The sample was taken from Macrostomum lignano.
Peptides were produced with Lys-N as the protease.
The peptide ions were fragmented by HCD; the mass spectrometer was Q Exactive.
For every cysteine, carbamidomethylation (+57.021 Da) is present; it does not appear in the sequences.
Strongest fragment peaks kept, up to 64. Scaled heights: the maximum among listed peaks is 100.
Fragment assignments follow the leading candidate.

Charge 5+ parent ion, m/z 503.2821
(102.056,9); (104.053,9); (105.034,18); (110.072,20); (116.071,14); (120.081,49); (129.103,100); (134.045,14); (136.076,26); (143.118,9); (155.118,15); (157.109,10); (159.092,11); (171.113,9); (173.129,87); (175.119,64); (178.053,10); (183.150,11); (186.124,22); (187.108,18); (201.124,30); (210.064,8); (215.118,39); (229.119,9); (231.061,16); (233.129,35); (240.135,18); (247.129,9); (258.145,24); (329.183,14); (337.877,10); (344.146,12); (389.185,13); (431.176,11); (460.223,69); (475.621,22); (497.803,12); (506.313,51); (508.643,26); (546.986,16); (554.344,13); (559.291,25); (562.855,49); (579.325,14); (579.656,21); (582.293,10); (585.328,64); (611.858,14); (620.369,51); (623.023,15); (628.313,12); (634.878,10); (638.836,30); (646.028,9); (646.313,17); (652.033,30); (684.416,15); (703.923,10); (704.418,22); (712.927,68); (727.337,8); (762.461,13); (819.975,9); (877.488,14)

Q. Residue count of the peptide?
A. 22 residues in total.

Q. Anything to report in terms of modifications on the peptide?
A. No.

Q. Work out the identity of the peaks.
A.
175.119	y1 +R
506.313	y8^2+
337.877	y8^3+
562.855	y9^2+ +L
620.369	y10^2+ +D
684.416	y11^2+ +K
712.927	y12^2+ +G
475.621	y12^3+
762.461	y13^2+ +V
508.643	y13^3+
819.975	y14^2+ +D
546.986	y14^3+
877.488	y15^2+ +D
585.328	y15^3+
623.023	y16^3+ +I
652.033	y17^3+ +S
258.145	b2 +KE
389.185	b3 +M
460.223	b4 +A
559.291	b5 +V
157.109	y1-H2O
497.803	y8-NH3^2+
554.344	y9-NH3^2+
611.858	y10-NH3^2+
703.923	y12-H2O^2+
704.418	y12-NH3^2+
240.135	b2-H2O
628.313	b6-H2O
143.118	internal AV-CO
171.113	internal AV
173.129	internal SI-CO
186.124	internal GK
187.108	internal VS
201.124	internal SI
229.119	internal ID
231.061	internal DD
344.146	internal IDD
431.176	internal SIDD
102.056	imm(E)
104.053	imm(M)

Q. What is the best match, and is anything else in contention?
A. KEMAVSIDDVGKDLPSVQRLRR
Confidence: 99%

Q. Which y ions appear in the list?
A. y1, y8, y9, y10, y11, y12, y13, y14, y15, y16 and y17.